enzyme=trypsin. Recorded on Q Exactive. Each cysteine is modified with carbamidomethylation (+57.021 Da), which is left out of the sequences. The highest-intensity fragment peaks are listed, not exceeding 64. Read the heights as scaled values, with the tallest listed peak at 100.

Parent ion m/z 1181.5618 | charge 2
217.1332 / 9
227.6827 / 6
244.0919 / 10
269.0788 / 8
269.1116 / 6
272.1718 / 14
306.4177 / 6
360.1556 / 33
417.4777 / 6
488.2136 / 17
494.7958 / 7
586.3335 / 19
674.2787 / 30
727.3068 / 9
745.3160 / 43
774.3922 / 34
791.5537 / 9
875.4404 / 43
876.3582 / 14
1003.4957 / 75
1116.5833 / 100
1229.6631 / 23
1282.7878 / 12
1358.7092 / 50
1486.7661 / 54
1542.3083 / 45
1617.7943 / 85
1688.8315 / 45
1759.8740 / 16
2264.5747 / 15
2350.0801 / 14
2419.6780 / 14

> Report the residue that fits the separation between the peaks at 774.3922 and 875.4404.
gap=101.0482; residue=threonine (T); residue mass=101.0477

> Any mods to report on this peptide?
No modifications to list.

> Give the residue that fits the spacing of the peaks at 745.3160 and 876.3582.
It works out to 131.0422, which fits methionine (M) (residue mass 131.0405).

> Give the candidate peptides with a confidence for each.
DPFDQAAMQEIIQTGMSNLPR - 0.99

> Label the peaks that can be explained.
1116.5833,y10
1617.7943,y14
1003.4957,y9
1486.7661,y13
1358.7092,y12
1688.8315,y15
745.3160,b7
875.4404,y8
774.3922,y7
360.1556,b3
674.2787,b6
1229.6631,y11
586.3335,y5
488.2136,int(PFDQ)
1759.8740,y16
272.1718,y2
876.3582,b8
244.0919,int(DQ)
727.3068,b7-H2O

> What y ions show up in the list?
y2, y5, y7, y8, y9, y10, y11, y12, y13, y14, y15 and y16.

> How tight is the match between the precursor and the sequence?
The calculated m/z equals 1181.5619; accordingly, the error equals -0.1 ppm.

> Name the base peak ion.
Peak at m/z 1116.5833, assigned y10: the last 10 residues (IQTGMSNLPR), charge 1+.